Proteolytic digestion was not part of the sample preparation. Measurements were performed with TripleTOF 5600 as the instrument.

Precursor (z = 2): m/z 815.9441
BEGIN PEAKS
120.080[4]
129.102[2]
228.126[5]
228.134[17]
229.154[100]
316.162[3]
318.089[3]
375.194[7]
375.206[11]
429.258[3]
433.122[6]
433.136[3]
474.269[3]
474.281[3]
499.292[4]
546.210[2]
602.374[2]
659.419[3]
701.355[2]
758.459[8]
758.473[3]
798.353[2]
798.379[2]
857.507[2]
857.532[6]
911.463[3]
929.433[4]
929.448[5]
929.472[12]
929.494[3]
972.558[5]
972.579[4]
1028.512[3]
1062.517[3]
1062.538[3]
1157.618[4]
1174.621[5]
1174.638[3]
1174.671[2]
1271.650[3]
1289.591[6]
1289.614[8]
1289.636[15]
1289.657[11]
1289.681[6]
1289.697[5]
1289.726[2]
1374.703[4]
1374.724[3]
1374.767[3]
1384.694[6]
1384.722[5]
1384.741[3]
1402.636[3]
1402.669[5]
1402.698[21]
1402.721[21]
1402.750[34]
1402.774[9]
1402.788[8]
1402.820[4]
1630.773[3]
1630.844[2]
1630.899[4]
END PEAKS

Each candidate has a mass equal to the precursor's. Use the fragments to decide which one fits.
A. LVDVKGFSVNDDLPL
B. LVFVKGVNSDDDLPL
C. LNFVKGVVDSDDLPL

C fits best. The counts of b and y ions that match are 4 for A, 7 for B and 13 for C.

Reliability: secure
Annotated peaks:
| m/z | ion |
|---|---|
| 229.154 | y2 |
| 1402.721 | b13 |
| 228.134 | b2 |
| 1289.636 | b12 |
| 375.206 | b3 |
| 758.459 | b7 |
| 857.532 | b8 |
| 433.122 | int(DSDD) |
| 1384.722 | b13-H2O |
| 1174.621 | b11 |
| 972.558 | b9 |
| 120.080 | immonium F |
| 1157.618 | y11 |
| 429.258 | b8++ |
| 1374.724 | a13 |
| 318.089 | int(DSD) |
| 1271.650 | b12-H2O |
| 474.269 | b4 |
| 602.374 | b5 |